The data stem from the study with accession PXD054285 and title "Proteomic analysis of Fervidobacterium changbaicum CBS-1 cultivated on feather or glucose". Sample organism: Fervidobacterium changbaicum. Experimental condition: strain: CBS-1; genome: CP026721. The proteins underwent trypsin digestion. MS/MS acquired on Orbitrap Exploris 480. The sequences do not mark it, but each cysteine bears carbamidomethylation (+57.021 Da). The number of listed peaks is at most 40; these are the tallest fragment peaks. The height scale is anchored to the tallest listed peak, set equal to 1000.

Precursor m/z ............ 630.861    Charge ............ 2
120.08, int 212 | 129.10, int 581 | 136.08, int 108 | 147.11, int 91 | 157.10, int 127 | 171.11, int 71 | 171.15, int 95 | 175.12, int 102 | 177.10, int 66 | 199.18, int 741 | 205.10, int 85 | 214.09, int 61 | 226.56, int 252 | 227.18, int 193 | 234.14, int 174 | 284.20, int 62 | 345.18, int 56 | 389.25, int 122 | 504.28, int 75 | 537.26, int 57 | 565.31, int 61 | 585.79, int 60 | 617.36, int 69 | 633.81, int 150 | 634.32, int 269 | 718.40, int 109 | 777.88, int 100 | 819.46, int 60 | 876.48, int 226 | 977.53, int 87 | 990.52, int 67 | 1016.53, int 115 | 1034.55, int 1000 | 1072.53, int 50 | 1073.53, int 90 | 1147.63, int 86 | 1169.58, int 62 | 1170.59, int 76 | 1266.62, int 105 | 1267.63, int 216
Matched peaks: y1 +R at 175.12, y3 +TL at 389.25, y4 +D at 504.28, y5 +L at 617.36, y6 +T at 718.40, y7 +T at 819.46, y8 +G at 876.48, y9 +T at 977.53, y10 +G at 1034.55, y11 +I at 1147.63, b2 +II at 227.18, b3 +G at 284.20, y10-H2O at 1016.53, y11-H2O²⁺ at 565.31, a2 at 199.18, internal-IG at 171.11
Proposed sequence: IIGTGTTLDTLR
Confidence: firm, 99%
Next best: none
Calculated monoisotopic mass: 1259.7085 Da
Bond coverage: 10 of 11
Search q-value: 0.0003
Species: Fervidobacterium changbaicum
Neutral mass: 1259.707 Da
Order not fixed by the main ion series: T10-L11